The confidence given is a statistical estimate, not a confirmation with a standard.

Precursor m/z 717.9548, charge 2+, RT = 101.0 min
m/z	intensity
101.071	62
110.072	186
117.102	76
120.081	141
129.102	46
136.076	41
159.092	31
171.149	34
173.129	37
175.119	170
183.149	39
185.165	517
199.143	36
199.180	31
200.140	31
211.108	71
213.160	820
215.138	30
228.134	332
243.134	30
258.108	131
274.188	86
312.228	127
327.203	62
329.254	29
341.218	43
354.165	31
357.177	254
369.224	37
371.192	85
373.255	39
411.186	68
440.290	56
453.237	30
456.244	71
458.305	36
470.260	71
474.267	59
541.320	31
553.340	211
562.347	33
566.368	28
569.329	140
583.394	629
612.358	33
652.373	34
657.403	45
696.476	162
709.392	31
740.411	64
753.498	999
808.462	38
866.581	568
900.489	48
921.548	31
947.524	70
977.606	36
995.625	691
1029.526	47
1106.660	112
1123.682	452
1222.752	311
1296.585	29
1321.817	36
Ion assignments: [(175.12, "y1"), (274.19, "y2"), (373.26, "y3"), (583.39, "y5"), (696.48, "y6"), (753.50, "y7"), (866.58, "y8"), (995.63, "y9"), (1123.68, "y10"), (562.35, "y10²⁺"), (1222.75, "y11"), (1321.82, "y12"), (213.16, "b2"), (312.23, "b3"), (440.29, "b4"), (569.33, "b5"), (566.37, "y5-NH3"), (977.61, "y9-H2O"), (1106.66, "y10-NH3"), (553.34, "y10-H2O²⁺"), (185.17, "a2"), (171.15, "internal VV-CO"), (199.14, "internal VV"), (200.14, "internal VQ-CO"), (215.14, "internal EL-CO"), (228.13, "internal VQ"), (243.13, "internal EL"), (258.11, "internal QE"), (327.20, "internal VVQ"), (357.18, "internal VQE"), (371.19, "internal QEL"), (456.24, "internal VVQE"), (470.26, "internal VQEL"), (101.07, "imm(Q)")]
Leading candidate: IVVQELGLPLVVR
How sure: very strong, 99%
Formula: C67H119N17O17
Monoisotopic mass: 1433.8970 Da
Error: -1.3 ppm
Intensity explained: 83%
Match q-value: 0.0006
Protein: Carbamoyl phosphate synthase large chain (carB, A0A3G8M6W3)
Position in protein: 718-730
Observed mass: 1433.895 Da
Order not shown by the fragments: P9-L10

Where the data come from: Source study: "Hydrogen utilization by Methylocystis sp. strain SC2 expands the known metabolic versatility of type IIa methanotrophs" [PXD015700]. Organism(s): Methylocystis hydrogenophila. Recorded for this sample: strain: SC2; material: cells. The digesting enzyme was trypsin. The spectra were recorded on Q Exactive.